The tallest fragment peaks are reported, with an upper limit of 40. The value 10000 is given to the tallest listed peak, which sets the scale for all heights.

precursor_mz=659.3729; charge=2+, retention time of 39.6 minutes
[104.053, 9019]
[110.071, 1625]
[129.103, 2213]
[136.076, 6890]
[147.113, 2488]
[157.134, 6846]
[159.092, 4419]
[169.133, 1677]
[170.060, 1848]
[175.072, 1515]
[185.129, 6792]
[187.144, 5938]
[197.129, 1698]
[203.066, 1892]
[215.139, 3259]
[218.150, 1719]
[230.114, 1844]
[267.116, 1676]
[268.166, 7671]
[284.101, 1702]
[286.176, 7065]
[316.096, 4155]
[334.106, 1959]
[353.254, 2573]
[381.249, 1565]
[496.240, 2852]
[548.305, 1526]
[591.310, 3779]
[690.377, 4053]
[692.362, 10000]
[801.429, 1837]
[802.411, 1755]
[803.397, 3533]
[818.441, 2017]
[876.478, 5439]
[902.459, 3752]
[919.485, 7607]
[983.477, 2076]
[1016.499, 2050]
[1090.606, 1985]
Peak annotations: y1+ +K 147.113, y2+ +A 218.150, y5+ +SER(cit) 591.310, y6+ +V 690.377, y7+ +Q 818.441, y8+ +T 919.485, b2+ +AL 185.129, b3+ +T 286.176, y1-H2O+ 129.103, y8-NH3+ 902.459, b3-H2O+ 268.166, b4-H2O+ 381.249, a2+ 157.134
Putative peptide: ALTITQVSER(cit)AK
How sure: good
Theoretical neutral mass: 1316.7300 Da
Explained intensity: 40%
Neutral mass: 1316.731 Da
Residues the ladder does not order: A1-L2, S8-R10

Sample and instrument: Peptides were produced with trypsin as the protease. Tandem mass spectra were obtained on Q Exactive by means of HCD fragmentation.